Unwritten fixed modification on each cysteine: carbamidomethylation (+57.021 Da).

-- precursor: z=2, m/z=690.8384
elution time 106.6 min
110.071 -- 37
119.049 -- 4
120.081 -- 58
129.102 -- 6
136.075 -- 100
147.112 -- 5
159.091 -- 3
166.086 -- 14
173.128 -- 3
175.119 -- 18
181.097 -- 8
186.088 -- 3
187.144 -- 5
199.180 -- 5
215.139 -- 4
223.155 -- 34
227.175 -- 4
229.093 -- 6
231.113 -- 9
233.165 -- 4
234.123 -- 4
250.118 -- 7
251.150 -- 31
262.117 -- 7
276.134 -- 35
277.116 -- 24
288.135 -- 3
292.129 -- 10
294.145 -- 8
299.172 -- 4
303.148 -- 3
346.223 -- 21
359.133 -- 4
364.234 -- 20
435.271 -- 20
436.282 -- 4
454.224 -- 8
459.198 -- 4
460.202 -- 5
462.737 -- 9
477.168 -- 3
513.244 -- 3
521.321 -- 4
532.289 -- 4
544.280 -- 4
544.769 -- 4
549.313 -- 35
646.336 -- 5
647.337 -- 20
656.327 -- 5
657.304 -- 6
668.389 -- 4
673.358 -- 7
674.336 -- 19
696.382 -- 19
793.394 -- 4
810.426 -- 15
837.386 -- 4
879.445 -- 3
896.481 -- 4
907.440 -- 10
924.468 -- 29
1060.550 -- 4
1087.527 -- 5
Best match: HILANFNNYQF 99%
Theoretical neutral mass: 1379.6622 Da; Intensity explained: 75%; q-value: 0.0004; Protein match: Translationally-controlled tumor protein (Tpt1, P63028); Position in protein: 124-134; Species: Mus musculus; Peptide ends: one end was not made by the enzyme; Residues the ladder does not order: H1-I2
Annotated peaks: 166.086 y1, 294.145 y2, 251.150 b2, 364.234 b3, 435.271 b4, 549.313 b5, 696.382 b6, 810.426 b7, 924.468 b8, 462.737 b8(2+), 1087.527 b9, 276.134 y2-H2O, 277.116 y2-NH3, 346.223 b3-H2O, 532.289 b5-NH3, 793.394 b7-NH3, 907.440 b8-NH3, 454.224 b8-NH3(2+), 223.155 a2, 521.321 a5, 668.389 a6, 186.088 int(AN), 199.180 int(IL-CO), 227.175 int(IL), 229.093 int(NN), 234.123 int(NF-CO), 262.117 int(NF), 292.129 int(YQ), 299.172 int(LAN), 110.071 immonium H, 120.081 immonium F, 136.075 immonium Y

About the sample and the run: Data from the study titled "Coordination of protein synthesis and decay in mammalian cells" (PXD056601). organism=Mus musculus. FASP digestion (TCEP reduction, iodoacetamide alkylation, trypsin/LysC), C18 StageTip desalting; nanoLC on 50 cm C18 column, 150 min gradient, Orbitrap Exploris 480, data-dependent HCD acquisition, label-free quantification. The protease here was trypsin. The instrument was Orbitrap Exploris 480, and the fragmentation method was HCD.